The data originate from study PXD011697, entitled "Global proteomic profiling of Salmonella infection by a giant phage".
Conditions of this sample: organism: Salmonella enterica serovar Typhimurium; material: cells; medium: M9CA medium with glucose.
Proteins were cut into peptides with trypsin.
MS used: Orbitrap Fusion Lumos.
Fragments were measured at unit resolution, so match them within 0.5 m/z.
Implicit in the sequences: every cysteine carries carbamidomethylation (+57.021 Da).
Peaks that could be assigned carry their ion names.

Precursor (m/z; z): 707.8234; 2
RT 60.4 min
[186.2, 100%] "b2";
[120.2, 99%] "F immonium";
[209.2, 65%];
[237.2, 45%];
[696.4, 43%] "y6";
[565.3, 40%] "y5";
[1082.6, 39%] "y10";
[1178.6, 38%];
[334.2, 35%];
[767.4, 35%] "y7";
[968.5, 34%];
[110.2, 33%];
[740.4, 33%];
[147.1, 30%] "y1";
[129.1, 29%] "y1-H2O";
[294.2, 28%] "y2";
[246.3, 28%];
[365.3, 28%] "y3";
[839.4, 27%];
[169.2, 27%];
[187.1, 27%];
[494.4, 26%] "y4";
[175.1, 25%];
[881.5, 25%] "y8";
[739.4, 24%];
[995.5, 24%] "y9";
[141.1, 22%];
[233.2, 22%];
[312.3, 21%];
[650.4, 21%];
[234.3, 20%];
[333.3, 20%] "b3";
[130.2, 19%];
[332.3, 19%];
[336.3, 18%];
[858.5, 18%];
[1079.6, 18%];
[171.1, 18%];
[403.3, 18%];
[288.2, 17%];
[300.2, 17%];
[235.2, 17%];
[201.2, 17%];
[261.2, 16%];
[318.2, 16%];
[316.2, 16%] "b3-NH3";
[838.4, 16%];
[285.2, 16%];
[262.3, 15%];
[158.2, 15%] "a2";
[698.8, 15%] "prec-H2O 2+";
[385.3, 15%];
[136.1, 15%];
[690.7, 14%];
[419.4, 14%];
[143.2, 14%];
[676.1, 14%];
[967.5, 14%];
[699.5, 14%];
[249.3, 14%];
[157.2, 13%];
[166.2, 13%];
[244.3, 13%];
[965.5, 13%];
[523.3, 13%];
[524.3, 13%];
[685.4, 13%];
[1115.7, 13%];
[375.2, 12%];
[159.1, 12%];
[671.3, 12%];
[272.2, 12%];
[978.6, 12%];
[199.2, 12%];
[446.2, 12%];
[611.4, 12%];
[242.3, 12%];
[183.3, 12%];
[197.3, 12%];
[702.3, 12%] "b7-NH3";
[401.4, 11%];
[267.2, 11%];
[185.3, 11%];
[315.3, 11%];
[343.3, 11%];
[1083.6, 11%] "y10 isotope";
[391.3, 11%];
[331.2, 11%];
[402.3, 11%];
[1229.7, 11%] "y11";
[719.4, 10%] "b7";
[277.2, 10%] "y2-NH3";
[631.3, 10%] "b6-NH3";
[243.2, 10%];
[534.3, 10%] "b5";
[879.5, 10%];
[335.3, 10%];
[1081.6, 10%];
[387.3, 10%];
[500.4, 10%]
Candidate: ANFSNNAMAEAFK (prob. 0.99)
Intensity explained: 34%; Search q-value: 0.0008; Termini: one end was not made by the enzyme